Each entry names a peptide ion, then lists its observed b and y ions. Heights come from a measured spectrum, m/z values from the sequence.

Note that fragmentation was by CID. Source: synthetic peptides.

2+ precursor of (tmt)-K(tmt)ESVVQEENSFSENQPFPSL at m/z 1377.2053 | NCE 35
463.255 (1.0) "y4+"
560.308 (9.0) "y5+"
587.428 (6.0) "b1+"
688.366 (2.0) "y6+"
716.471 (7.0) "b2+"
794.933 (5.0) "b10++"
802.409 (2.0) "y7+"
803.503 (5.0) "b3+"
868.467 (4.0) "b11++"
902.571 (20.0) "b4+"
911.983 (7.0) "b12++"
976.504 (11.0) "b13++"
1001.640 (23.0) "b5+"
1018.484 (4.0) "y9+"
1033.526 (26.0) "b14++"
1097.555 (76.0) "b15++"
1129.698 (16.0) "b6+"
1146.081 (9.0) "b16++"
1165.552 (2.0) "y10+"
1219.616 (100.0) "b17++"
1252.584 (1.0) "y11+"
1258.741 (17.0) "b7+"
1268.142 (2.0) "b18++"
1311.658 (17.0) "b19++"
1387.783 (10.0) "b8+"
1501.826 (13.0) "b9+"
1588.858 (6.0) "b10+"
1735.927 (14.0) "b11+"
1822.959 (6.0) "b12+"
1950.908 (1.0) "y17+"
1952.001 (10.0) "b13+"

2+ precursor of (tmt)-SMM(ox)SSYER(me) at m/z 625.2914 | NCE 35
189.135 (46.0) "y1+"
317.202 (24.0) "b1+"
318.177 (5.0) "y2+"
448.243 (23.0) "b2+"
481.241 (8.0) "y3+"
568.273 (13.0) "y4+"
595.278 (68.0) "b3+"
655.305 (19.0) "y5+"
682.310 (10.0) "b4+"
769.342 (26.0) "b5+"
802.340 (11.0) "y6+"
932.406 (25.0) "b6+"
933.380 (21.0) "y7+"
1061.448 (100.0) "b7+"

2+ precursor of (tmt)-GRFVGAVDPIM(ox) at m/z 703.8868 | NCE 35
376.190 (11.0) "y3+"
458.782 (1.0) "b7++"
491.217 (2.0) "y4+"
516.295 (100.0) "b8++"
564.822 (3.0) "b9++"
621.364 (11.0) "b10++"
689.430 (1.0) "b4+"
916.557 (3.0) "b7+"
1031.583 (28.0) "b8+"
1241.720 (2.0) "b10+"